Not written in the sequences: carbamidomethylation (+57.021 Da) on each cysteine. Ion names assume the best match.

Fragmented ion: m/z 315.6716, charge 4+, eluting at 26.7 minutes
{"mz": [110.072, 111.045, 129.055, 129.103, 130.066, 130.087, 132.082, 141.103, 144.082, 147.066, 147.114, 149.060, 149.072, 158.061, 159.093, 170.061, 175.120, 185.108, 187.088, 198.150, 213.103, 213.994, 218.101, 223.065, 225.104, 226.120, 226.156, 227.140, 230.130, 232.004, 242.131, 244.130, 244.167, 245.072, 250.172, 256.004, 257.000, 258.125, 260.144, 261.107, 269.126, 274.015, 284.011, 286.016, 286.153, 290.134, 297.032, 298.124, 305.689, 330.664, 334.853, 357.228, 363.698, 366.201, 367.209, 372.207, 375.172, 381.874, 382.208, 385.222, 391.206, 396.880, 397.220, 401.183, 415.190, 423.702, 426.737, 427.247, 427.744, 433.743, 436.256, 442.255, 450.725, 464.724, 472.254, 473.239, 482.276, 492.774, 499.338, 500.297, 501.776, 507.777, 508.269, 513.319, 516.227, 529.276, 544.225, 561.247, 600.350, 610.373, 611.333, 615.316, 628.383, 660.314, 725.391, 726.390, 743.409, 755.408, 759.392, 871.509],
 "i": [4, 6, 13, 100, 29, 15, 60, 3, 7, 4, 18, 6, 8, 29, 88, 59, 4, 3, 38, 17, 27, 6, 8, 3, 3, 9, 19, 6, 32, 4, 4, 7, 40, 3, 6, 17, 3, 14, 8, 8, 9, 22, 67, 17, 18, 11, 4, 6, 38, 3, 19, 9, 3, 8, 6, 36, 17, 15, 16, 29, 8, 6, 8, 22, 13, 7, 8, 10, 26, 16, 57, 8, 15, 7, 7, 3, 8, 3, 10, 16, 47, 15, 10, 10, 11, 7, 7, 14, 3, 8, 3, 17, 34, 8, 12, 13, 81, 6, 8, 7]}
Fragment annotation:
129.103  y1-18
130.087  y1-17
147.114  y1
159.093  immonium W
226.156  y2-18
227.140  y2-17
230.130  a2
244.167  y2
250.172  y4^2+
258.125  b2
305.689  y5-18^2+
334.853  y8^3+
363.698  y6-17^2+
367.209  internal-ERV-18
372.207  y6^2+
375.172  internal-MKD
385.222  internal-ERV
396.880  y9^3+
401.183  internal-DER
427.247  y7-18^2+
427.744  y7-17^2+
436.256  y7^2+
482.276  internal-ERVP
492.774  y8-18^2+
499.338  y4
501.776  y8^2+
529.276  internal-KDER
610.373  y5-18
628.383  y5
725.391  y6-18
743.409  y6
871.509  y7
Likeliest peptide: AWMKDERVPK [0.99]
Modifications: none
Precursor mass error: +6.4 ppm
Share of listed intensity explained: 49%
Bond coverage: 8 of 9
Protein match: Aldehyde dehydrogenase family 3 member B1 (ALDH3B1, P43353)
Position in protein: 80-89
Taxon: Homo sapiens

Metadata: The sample material stems from Homo sapiens. Protease used: trypsin. Fragment ions were generated by HCD.